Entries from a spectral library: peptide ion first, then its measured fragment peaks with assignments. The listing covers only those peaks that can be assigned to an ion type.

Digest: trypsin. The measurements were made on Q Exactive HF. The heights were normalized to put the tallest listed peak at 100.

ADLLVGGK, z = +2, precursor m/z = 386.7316
129.1022	100 (y1-H2O)
130.0861	25 (y1-NH3)
147.1124	32 (y1)
159.0761	22 (a2)
185.1641	12 (int. LV-CO)
186.1235	11 (y2-H2O)
187.0718	15 (b2)
199.1801	12 (int. LL-CO)
201.1234	21 (int. DL-CO)
204.1342	27 (y2)
213.1608	6 (int. LV)
227.1755	10 (int. LL)
229.1183	9 (int. DL)
261.1552	81 (y3)
300.1542	10 (b3)
360.2240	49 (y4)
473.3073	22 (y5)
586.3871	11 (y6)
Match confidence: 0.99

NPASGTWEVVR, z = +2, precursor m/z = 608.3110
158.0926	22 (y1-NH3)
159.0915	100 (imm(W))
175.1189	99 (y1)
195.0767	62 (b2-NH3)
212.1036	50 (b2)
265.1297	25 (b3-H2O)
266.1144	53 (b3-NH3)
283.1399	41 (b3)
373.2578	23 (y3)
502.3006	19 (y4)
688.3766	35 (y5)
846.4495	25 (y7)
933.4797	82 (y8)
1004.5059	29 (y9)
Match confidence: 0.99

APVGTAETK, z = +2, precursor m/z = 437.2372
129.1028	63 (y1-H2O)
130.0863	24 (y1-NH3)
141.1016	64 (a2)
147.1130	18 (y1)
169.0978	64 (b2)
230.1492	13 (y2-H2O)
248.1603	68 (y2)
302.1344	12 (int. TAE)
359.1938	15 (y3-H2O)
377.1996	14 (y3)
426.2421	27 (b5)
588.2980	18 (y6-H2O)
606.3088	100 (y6)
687.3611	18 (y7-H2O)
705.3729	65 (y7)
Match confidence: 0.99

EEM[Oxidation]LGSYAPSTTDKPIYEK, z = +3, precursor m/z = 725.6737
129.1023	100 (y1-H2O)
130.0861	21 (y1-NH3)
136.0756	90 (imm(Y))
141.1017	8 (int. AP-CO)
147.1124	22 (y1)
157.0967	11 (int. PS-CO)
167.0813	9 (int. PS-H2O)
169.0972	14 (int. AP)
185.0921	16 (int. PS)
217.0819	9 (int. TD)
223.1078	12 (int. SY-CO)
231.0978	14 (a2)
241.0828	12 (b2-H2O)
251.1029	13 (int. SY)
258.1462	15 (y2-H2O)
259.0948	11 (b2)
276.1570	10 (y2)
277.0851	9 (int. EM[Oxidation])
290.1128	37 (int. GSY-H2O)
308.1245	15 (int. GSY)
342.1300	8 (b3-CH4SO)
388.1167	92 (b3-H2O)
406.1289	13 (b3)
439.2190	16 (y3)
502.2156	14 (int. PSTTD)
630.3102	11 (int. PSTTDK)
639.8346	23 (y11^2)
649.3533	35 (y5)
675.3477	9 (y12^2)
777.4411	15 (y6)
993.5187	13 (y8)
1094.5681	9 (y9)
1181.5916	8 (y10)
1278.6622	36 (y11)
Match confidence: 0.99